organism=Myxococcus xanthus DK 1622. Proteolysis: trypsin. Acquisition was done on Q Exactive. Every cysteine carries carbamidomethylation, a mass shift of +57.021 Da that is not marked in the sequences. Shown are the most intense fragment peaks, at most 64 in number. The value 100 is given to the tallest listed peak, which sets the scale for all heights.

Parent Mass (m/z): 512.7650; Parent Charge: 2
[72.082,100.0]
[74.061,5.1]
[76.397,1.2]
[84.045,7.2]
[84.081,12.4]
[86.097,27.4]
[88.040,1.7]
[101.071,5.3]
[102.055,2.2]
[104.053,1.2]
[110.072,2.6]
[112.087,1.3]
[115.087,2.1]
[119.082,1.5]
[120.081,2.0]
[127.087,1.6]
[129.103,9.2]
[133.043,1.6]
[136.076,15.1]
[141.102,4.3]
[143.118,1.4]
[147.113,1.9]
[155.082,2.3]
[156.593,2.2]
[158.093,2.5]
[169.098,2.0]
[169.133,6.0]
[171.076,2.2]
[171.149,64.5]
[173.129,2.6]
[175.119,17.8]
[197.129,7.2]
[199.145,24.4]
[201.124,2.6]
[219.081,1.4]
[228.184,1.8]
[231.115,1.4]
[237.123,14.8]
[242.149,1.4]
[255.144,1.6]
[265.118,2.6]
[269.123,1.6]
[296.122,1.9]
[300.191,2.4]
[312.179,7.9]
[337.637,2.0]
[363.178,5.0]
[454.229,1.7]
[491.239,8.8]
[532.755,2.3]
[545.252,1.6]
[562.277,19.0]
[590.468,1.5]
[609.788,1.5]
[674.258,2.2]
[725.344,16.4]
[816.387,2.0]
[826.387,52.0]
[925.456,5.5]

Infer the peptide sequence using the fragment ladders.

The 2+ precursor at m/z 512.7650 corresponds to a neutral mass of 1023.515 Da.

Take water plus a proton (19.018) as the start and read the y series from the C-terminus:
y1 175.119: +156.101 = R
y3 363.178: +188.059 = tentatively G + M, order unknown
y4 491.239: +128.061 = Q
y5 562.277: +71.038 = A
y6 725.344: +163.067 = Y
y7 826.387: +101.043 = T
y8 925.456: +99.069 = V
From the end of the y ladder to the whole peptide (MH+): 99.07 = V

With a proton (1.007) as the starting point, the b ladder from the N-terminus reads:
b2 199.145: +198.138 = perhaps V + V
b3 300.191: +101.046 = T

Result: VVTYAQ[188.059]R, incomplete where a mass is shown.

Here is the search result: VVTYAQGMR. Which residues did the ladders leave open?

- GM: calculated 188.062, observed 188.059
Its calculated mass is 1023.517 Da, and the precursor gives 1023.515.

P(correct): 99%
Interpreted peaks:
72.082,immonium V
74.061,immonium T
84.045,immonium Q-NH3
101.071,immonium Q
104.053,immonium M
112.087,immonium R-NH3
136.076,immonium Y
158.093,y1-NH3
171.149,a2
173.129,internal VT-CO
175.119,y1
199.145,b2
201.124,internal VT
237.123,internal TY-CO
265.118,internal TY
300.191,b3
363.178,y3
454.229,y8-H2O²⁺
491.239,y4
545.252,y5-NH3
562.277,y5
725.344,y6
826.387,y7
925.456,y8